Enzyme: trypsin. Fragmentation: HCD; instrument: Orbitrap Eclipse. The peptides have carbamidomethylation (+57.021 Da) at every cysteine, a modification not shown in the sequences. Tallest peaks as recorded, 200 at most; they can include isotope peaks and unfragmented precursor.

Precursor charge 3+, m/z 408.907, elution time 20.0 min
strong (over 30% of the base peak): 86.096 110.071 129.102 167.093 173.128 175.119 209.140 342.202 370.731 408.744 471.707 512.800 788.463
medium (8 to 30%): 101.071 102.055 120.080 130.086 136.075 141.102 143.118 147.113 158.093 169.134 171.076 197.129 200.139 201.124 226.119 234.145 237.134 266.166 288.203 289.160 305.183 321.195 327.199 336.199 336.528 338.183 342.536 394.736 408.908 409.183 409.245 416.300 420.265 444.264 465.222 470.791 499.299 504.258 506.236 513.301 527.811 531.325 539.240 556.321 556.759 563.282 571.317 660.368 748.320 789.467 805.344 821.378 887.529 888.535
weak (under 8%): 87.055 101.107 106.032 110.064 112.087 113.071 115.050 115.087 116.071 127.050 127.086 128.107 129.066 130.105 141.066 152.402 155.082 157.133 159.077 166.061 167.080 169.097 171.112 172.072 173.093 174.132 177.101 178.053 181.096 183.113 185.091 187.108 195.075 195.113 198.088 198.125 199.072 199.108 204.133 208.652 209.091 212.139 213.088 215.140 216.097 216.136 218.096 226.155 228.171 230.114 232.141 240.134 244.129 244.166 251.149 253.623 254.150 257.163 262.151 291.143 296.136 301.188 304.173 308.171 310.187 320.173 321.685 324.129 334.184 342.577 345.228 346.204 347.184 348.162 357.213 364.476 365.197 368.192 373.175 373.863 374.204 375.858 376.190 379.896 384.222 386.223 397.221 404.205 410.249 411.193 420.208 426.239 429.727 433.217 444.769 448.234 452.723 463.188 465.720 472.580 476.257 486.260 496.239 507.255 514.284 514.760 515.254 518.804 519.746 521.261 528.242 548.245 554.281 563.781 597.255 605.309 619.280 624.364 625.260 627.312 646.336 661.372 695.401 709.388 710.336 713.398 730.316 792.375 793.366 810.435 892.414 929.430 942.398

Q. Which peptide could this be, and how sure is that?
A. SIHVKEDKIR - high, 99%

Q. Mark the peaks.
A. Imm-L/I at 86.096, Imm-K at 101.107, Imm-E at 102.055, Imm-H at 110.071, Imm-R-17 at 112.087, y1-17 at 158.093, a2 at 173.128, a2 isotope at 174.132, y1 at 175.119, b2-18 at 183.113, y3-17^2+ at 200.139, b2 at 201.124, y3^2+ at 208.652, y4-18^2+ at 257.163, y4^2+ at 266.166, y2 at 288.203, a3 at 310.187, b3-18 at 320.173, y5-18^2+ at 321.685, b3 at 338.183, y8^3+ at 342.202, y8^3+ isotope at 342.536, internal-VKE at 357.213, internal-KED at 373.175, y9^3+ at 379.896, y6-17^2+ at 386.223, y6^2+ at 394.736, p^3+ at 408.908, p^3+ isotope at 409.245, y3 at 416.300, y7^2+ at 444.264, y7^2+ isotope at 444.769, internal-EDKI at 486.260, y8^2+ at 512.800, y8^2+ isotope at 513.301, y4 at 531.325, y5 at 660.368, y5 isotope at 661.372, y6 at 788.463, y6 isotope at 789.467, y7 at 887.529, y7 isotope at 888.535